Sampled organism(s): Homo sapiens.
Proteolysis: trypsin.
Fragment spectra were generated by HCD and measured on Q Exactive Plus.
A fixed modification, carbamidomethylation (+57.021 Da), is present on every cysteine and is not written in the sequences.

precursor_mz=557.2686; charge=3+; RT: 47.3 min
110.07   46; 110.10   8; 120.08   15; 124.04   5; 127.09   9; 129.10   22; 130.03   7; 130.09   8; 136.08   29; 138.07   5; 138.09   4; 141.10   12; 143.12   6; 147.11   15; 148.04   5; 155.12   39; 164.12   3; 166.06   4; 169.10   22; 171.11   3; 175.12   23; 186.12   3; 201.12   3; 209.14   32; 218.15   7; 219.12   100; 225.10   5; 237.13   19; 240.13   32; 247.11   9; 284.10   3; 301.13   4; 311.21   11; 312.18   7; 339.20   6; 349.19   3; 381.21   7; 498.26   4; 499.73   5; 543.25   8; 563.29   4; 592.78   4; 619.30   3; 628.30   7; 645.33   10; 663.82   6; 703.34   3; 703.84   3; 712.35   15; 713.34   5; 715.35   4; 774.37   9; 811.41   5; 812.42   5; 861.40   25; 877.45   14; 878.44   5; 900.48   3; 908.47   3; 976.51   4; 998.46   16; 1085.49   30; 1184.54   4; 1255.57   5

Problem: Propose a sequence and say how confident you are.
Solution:
- M[Oxidation]VPAAVSHSEFWHR [very high, 99%]

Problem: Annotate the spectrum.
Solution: {"y1": 175.12, "y2": 312.18, "y3": 498.26, "y4": 645.33, "y5": 774.37, "y6": 861.40, "y7": 998.46, "y7 2+": 499.73, "y8": 1085.49, "y8 2+": 543.25, "y9": 1184.54, "y9 2+": 592.78, "y10": 1255.57, "y10 2+": 628.30, "y11 2+": 663.82, "y12 2+": 712.35, "b2": 247.11, "y10-H2O 2+": 619.30, "y12-H2O 2+": 703.34, "y12-NH3 2+": 703.84, "a2": 219.12, "PA-CO internal": 141.10, "AV-CO internal": 143.12, "PA internal": 169.10, "AV internal": 171.11, "SH internal": 225.10, "PAA internal": 240.13, "VPAA internal": 339.20, "PAAVSH internal": 563.29, "immonium H": 110.07, "immonium F": 120.08}

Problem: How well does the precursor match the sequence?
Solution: Calculated m/z 557.2683 implies an error of +0.5 ppm.